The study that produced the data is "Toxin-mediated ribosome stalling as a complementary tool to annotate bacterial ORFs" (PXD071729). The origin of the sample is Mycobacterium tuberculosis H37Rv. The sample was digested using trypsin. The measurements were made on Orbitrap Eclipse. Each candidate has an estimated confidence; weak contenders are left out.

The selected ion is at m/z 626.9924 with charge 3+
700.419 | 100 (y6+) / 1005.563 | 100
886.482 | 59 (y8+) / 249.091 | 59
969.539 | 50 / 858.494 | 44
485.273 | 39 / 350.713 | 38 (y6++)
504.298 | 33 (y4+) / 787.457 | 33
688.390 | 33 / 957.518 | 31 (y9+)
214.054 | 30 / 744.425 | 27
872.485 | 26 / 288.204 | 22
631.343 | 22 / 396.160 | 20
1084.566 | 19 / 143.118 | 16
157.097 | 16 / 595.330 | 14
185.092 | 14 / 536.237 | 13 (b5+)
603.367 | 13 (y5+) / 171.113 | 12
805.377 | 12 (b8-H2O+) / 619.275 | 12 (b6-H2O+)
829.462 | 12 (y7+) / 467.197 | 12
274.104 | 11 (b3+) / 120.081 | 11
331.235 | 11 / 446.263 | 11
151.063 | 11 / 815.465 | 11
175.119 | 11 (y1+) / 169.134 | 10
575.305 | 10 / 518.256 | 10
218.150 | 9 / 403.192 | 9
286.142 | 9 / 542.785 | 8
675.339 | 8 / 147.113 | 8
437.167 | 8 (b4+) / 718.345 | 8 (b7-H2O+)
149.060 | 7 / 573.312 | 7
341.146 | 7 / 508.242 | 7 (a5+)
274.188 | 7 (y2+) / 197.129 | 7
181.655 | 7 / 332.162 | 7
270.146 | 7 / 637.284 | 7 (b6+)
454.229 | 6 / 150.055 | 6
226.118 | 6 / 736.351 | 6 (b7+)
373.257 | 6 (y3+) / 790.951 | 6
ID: TGDYVTVSVAGEPVMVVR (0.99)
Formula: C82H135N21O27S
Error: -0.2 ppm
Matched intensity: 33%
Cleavages seen: 14 of 17
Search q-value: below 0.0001
Protein match: Possible dioxygenase (Rv3161c, O53311)
Position in protein: 65-82
Organism: Mycobacterium tuberculosis
Further peaks fit a co-eluting peptide: TM[Oxidation]FAVLEDIAK/2 at m/z 627.33, with 147.113 y1+ | 218.150 y2+ | 249.091 b2+ | 331.235 y3+ | 396.160 b3+ | 446.263 y4+ | 467.197 b4+ | 575.305 y5+ | 688.390 y6+ | 787.457 y7+ | 858.494 y8+ | 1005.563 y9+